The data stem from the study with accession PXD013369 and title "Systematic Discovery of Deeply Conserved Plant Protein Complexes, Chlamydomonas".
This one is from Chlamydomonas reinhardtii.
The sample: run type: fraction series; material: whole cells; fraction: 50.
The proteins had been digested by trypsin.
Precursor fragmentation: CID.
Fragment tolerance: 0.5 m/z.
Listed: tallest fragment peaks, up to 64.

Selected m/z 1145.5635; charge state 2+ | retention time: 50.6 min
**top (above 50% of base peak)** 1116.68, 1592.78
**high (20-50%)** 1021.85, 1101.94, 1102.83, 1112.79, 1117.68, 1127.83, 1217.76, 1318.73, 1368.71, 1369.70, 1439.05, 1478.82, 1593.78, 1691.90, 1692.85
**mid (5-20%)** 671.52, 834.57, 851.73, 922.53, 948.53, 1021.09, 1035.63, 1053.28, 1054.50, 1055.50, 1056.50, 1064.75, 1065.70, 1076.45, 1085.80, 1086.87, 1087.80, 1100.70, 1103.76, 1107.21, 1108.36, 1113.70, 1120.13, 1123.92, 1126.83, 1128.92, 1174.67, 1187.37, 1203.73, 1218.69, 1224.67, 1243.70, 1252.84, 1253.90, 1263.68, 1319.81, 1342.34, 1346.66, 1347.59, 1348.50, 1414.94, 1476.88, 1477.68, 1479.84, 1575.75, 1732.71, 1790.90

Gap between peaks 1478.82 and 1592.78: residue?
Taking the difference yields 113.96, in agreement with asparagine (N), residue mass 114.04.

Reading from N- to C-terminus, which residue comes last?
Arginine, R.

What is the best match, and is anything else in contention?
- ANWQVVNC[Carbamidomethyl]TTPANYFHVLR	very strong, 99%

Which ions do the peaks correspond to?
* 671.52 = y5
* 834.57 = y6
* 948.53 = y7
* 1053.28 = y17^2
* 1055.50 = b9-18
* 1116.68 = y9
* 1117.68 = y9 M+1
* 1174.67 = b10
* 1217.76 = y10
* 1218.69 = y10 M+1
* 1318.73 = y11
* 1319.81 = y11 M+1
* 1478.82 = y12
* 1479.84 = y12 M+1
* 1592.78 = y13
* 1593.78 = y13 M+1
* 1691.90 = y14
* 1692.85 = y14 M+1
* 1790.90 = y15

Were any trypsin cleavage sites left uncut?
No missed cleavages.

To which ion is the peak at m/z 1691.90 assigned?
The peak at m/z 1691.90 is y14: the last 14 residues (VNCTTPANYFHVLR), charge 1+.